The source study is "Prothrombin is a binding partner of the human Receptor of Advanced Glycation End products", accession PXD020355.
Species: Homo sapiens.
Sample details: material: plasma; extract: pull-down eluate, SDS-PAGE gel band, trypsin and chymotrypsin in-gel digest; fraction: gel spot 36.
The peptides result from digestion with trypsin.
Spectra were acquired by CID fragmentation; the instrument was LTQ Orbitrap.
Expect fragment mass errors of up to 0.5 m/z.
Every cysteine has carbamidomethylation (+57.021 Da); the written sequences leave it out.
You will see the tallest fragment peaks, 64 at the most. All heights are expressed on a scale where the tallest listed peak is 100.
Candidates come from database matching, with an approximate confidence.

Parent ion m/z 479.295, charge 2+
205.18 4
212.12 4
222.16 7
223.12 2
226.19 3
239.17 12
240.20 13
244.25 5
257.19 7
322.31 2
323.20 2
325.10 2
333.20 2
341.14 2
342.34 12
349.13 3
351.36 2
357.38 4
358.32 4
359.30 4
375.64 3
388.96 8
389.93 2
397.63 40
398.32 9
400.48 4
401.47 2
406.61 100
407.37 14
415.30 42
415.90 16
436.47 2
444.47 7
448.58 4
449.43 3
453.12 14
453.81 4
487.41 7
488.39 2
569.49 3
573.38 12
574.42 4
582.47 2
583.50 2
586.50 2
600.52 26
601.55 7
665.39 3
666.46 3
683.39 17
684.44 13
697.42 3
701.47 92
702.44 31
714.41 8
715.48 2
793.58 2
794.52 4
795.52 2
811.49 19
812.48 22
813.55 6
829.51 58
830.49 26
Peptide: KQTISRPK
Confidence: 0.99
Modified residues: none
Formula: C41H76N14O12
Monoisotopic mass: 956.5767 Da
Share of listed intensity explained: 71%
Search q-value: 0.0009
Neutral mass: 956.575 Da
Peptide ends: one end was not made by the enzyme
Peak annotations: 226.19 -> y2-H2O; 239.17 -> b2-H2O; 240.20 -> b2-NH3; 257.19 -> b2; 341.14 -> b3-NH3; 342.34 -> y6-H2O++; 351.36 -> y6++; 358.32 -> b3; 406.61 -> b7++ or y7-H2O++; 415.30 -> y7++; 487.41 -> y4; 488.39 -> y4 M+1; 600.52 -> y5; 601.55 -> y5 M+1; 683.39 -> y6-H2O; 697.42 -> b6-NH3; 701.47 -> y6; 702.44 -> y6 M+1; 714.41 -> b6; 715.48 -> b6 M+1; 794.52 -> b7-NH3; 795.52 -> b7-NH3 M+1; 811.49 -> b7; 812.48 -> y7-NH3; 813.55 -> y7-NH3 M+1; 829.51 -> y7; 830.49 -> y7 M+1